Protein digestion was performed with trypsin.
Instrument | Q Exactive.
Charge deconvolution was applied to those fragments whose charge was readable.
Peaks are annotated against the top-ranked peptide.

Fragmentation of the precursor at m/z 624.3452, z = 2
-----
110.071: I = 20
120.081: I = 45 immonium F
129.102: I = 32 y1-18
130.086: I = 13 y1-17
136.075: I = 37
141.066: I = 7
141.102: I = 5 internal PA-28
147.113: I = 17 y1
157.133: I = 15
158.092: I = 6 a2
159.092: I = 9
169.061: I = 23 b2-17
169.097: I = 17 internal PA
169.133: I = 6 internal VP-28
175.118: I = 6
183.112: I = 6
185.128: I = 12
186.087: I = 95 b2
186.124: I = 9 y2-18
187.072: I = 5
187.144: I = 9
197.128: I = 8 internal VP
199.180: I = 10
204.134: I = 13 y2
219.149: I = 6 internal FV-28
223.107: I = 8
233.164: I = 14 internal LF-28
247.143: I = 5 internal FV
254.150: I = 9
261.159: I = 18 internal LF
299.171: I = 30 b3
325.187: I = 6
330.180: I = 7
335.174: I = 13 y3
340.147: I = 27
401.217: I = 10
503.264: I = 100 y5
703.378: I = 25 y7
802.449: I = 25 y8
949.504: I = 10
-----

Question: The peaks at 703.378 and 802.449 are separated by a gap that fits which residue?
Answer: Gap of 99.071 observed, consistent with residue mass 99.068 for valine (V).

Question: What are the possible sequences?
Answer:
1) ANLFVTVPAMGK (99%)

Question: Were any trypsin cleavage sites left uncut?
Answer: None were missed.

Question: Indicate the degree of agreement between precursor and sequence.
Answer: The calculated m/z equals 624.3445; accordingly, the error equals +1.2 ppm.

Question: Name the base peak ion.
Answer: The peak at m/z 503.264 is the ion y5, which here means the last 5 residues (PAMGK), charge 1+.